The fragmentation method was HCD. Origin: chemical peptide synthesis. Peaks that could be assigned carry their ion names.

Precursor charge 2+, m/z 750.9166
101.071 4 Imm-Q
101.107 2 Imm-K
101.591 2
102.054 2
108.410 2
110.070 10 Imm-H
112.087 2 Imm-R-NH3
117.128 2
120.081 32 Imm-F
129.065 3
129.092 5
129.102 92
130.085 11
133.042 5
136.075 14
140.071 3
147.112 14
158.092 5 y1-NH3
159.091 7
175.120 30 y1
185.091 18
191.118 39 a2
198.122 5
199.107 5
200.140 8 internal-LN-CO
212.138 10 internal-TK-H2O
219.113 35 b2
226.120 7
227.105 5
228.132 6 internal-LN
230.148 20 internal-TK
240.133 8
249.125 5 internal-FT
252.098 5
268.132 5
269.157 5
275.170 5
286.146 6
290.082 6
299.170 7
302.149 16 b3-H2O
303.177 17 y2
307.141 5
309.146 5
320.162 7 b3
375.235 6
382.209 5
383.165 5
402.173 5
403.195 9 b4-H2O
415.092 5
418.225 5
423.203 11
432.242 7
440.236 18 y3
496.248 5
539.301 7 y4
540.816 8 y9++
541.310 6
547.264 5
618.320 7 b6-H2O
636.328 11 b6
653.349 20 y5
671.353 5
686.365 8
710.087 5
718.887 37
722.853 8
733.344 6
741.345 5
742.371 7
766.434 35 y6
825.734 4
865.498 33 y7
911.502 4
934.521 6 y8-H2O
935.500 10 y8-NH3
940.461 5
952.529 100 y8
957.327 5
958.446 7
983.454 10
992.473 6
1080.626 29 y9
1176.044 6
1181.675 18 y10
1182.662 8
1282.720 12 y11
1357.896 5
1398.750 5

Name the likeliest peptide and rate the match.
AFTTKSVLNVHQR, high, 99%

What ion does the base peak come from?
m/z 952.529 is y8: the last 8 residues (SVLNVHQR), charge 1+.

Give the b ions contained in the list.
b2, b3 and b6.

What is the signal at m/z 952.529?
m/z 952.529 is labelled y8, which refers to the last 8 residues (SVLNVHQR), charge 1+.